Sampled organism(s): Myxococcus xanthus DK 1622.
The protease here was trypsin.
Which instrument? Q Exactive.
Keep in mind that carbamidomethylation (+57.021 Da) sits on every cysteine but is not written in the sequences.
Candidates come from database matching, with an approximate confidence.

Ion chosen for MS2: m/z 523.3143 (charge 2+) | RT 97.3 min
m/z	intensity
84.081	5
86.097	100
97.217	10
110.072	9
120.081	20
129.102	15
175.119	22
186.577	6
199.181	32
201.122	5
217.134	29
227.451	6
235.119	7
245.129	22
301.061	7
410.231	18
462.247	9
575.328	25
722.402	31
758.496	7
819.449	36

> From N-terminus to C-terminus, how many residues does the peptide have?
The peptide has 8 residues.

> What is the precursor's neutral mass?
Taking the proton mass 1.00728 off the m/z and then multiplying by 2 gives 1044.614 Da.

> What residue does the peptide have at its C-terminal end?
That is arginine (R).

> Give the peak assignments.
175.12 y(1)+; 462.25 y(3)+; 575.33 y(4)+; 722.40 y(5)+; 819.45 y(6)+; 410.23 y(6)++; 199.18 a(2)+; 217.13 int(PF-CO); 245.13 int(PF); 86.10 imm L/I; 120.08 imm F

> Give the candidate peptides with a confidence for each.
LLPFLTWR
Match probability: 99%